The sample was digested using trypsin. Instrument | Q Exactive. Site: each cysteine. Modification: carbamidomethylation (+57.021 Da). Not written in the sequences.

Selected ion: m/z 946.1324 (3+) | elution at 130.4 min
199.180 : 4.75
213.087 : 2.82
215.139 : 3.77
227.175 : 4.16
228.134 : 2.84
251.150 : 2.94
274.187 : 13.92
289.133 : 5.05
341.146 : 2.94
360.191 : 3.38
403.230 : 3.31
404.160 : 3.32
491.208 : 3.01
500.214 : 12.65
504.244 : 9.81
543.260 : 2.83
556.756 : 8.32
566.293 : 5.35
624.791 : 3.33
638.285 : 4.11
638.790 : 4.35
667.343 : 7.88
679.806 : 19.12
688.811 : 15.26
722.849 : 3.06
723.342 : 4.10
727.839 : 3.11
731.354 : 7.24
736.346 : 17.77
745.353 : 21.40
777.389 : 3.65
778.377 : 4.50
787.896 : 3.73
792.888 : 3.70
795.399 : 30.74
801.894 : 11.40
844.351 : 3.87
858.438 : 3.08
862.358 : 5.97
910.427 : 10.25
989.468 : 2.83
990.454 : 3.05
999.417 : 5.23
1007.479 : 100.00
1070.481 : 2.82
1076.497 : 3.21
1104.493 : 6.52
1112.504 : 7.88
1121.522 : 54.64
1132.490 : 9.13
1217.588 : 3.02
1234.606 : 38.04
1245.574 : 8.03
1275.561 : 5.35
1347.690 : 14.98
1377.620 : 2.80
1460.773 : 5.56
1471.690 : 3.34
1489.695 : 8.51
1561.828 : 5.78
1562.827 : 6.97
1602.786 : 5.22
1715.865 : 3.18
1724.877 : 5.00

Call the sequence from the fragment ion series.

From precursor m/z 946.1324 and charge 3+, the neutral mass comes to 2835.375 Da.

Here is the y series, read from the C-terminus and starting from water plus a proton (19.018):
y2 274.187: +255.169 = maybe R + V; order not shown
y3 403.230: +129.043 = E
y4 566.293: +163.063 = Y
y5 667.343: +101.050 = T
y6 795.399: +128.056 = Q
y7 910.427: +115.028 = D
y8 1007.479: +97.052 = P
y9 1121.522: +114.043 = N
y10 1234.606: +113.084 = L/I
y11 1347.690: +113.084 = L/I
y12 1460.773: +113.083 = L/I
y13 1561.828: +101.055 = T
y14 1724.877: +163.049 = Y
What is left from the last y ion to MH+: 1111.51 = an unassigned stretch

Start at 1.007 (a proton) and follow the b series from the N-terminus:
b2 289.133: +288.126 = maybe C(+57.02) + K; order not shown
b3 404.160: +115.027 = D
b 862.358: +458.198 = an unassigned stretch
b 999.417: +137.059 = H
b 1112.504: +113.087 = L/I
b 1275.561: +163.057 = Y
b 1489.695: +214.134 = maybe L/I + T; order not shown
b 1602.786: +113.091 = L/I
b 1715.865: +113.079 = L/I

What the steps support is <288.126>D<458.198>HLYTLLLNPDQTYE<255.169>; they leave the rest open. Mass does not tell L from I, so L stands for either.

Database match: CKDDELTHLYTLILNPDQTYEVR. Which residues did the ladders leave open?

The gap of 288.126 is C[Carbamidomethyl]K, calculated 288.126.
The gap of 458.198 is DELT, calculated 458.201.
The gap of 255.169 is VR, calculated 255.170.
Its calculated mass is 2835.375 Da, and the precursor gives 2835.375.

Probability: 99%
Fragment ions: 1007.479: y8+, 1121.522: y9+, 1234.606: y10+, 795.399: y6+, 745.353: b12++, 679.806: b11-H2O++, 736.346: b12-H2O++, 688.811: b11++, 1347.690: y11+, 274.187: y2+, 500.214: b8++, 801.894: b13++, 910.427: y7+, 504.244: y8++, 1489.695: b12+, 556.756: b9++, 667.343: y5+, 1112.504: b9+, 1562.827: y13+ isotope, 1104.493: y9-NH3+, 862.358: b7+, 1561.828: y13+, 1460.773: y12+, 1275.561: b10+, 566.293: y4+, 999.417: b8+, 1602.786: b13+, 289.133: b2+, 1724.877: y14+, 199.180: int. LI-CO, 778.377: y6-NH3+, 638.790: b10++ isotope, 227.175: int. LI, 638.285: b10++, 844.351: b7-H2O+, 215.139: int. LT, 792.888: b13-H2O++, 777.389: y6-H2O+, 1471.690: b12-H2O+, 404.160: b3+, 403.230: y3+, 1715.865: b14+, 858.438: b14++, 990.454: y8-NH3+, 1217.588: b20++, 491.208: b8-H2O++, 341.146: int. PDQ, 251.150: int. HL, 228.134: int. LN, 989.468: y8-H2O+, 213.087: int. PD